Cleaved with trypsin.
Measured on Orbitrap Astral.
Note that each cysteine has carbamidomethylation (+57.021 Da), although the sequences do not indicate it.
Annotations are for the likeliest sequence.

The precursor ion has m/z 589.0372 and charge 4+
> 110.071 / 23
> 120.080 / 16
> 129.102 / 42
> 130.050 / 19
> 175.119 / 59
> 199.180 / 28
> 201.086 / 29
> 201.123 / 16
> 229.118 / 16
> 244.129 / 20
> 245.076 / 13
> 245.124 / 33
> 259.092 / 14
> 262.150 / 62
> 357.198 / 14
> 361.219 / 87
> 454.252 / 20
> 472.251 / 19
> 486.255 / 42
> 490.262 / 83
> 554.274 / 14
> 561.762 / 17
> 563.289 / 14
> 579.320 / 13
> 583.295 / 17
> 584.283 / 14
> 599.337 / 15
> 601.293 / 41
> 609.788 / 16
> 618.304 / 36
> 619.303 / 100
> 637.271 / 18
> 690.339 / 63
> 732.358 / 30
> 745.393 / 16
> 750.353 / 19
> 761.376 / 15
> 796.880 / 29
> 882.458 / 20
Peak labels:
y(1) +R	175.119
y(2) +S	262.150
y(3) +V	361.219
y(4) +E	490.262
y(5) +E	619.303
y(6) +A	690.339
y(7) +A	761.376
b(2) +ID	229.118
b(4) +KE	486.255
b(5) +L	599.337
b(10)^2	554.274
b(11)^2 +Q	618.304
b(13)^2 +ID	732.358
b(14)^2 +E	796.880
y(2)-NH3	245.124
y(4)-H2O	472.251
y(5)-H2O	601.293
b(11)-NH3^2	609.788
a(2)	201.123
int(EA)	201.086
int(DK)	244.129
int(DE)	245.076
int(EE)	259.092
imm H	110.071
Top hit: IDKELDAANHQIDEAAEEVSR
ID confidence: 50%
Other candidates: IDKELDAANHQLDEAAEEVSR (50%)
Mass alone cannot separate the I and L versions.
Precursor neutral mass: 2352.120 Da